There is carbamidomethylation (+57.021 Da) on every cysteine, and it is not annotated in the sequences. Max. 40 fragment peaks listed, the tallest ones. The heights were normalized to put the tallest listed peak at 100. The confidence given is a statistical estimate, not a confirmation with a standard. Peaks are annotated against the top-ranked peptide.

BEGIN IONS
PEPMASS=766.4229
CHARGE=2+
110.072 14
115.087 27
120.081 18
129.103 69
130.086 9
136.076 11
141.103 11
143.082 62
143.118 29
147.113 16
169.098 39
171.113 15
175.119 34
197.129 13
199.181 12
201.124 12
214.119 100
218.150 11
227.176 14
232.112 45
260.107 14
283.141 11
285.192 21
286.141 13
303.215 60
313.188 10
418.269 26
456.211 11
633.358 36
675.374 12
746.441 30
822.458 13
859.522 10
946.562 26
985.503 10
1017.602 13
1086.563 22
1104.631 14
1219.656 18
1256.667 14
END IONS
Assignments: 115.087 (a_2); 129.103 (y_1-H2O); 130.086 (y_1-NH3); 143.082 (b_2); 143.118 (AV-CO internal); 147.113 (y_1); 171.113 (AV internal); 199.181 (II-CO internal); 201.124 (y_2-NH3); 214.119 (b_3); 218.150 (y_2); 227.176 (II internal); 285.192 (a_4); 286.141 (AVD internal); 313.188 (b_4); 418.269 (y_4); 633.358 (y_6); 746.441 (y_7); 859.522 (y_8); 946.562 (y_9); 1017.602 (y_10); 1104.631 (y_11); 1219.656 (y_12)
Best match: AAAVDSASIISQSLAK, near certain, 99%
Cleavages seen: 12 of 15 | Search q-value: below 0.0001 | Protein match: ATP-dependent RNA helicase (NCU01104, Q7S806)

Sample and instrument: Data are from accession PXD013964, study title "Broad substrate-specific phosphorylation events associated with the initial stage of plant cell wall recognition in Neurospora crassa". Taxonomy: Neurospora crassa. The sample: strain: FGSC 2489; genotype: wild type; medium: Vogel's salts, pre-grown on 2% sucrose; treatment: cellobiose; dose: 0.5%; time: 2 minute. The proteins were cleaved with trypsin. Acquisition instrument: Q Exactive.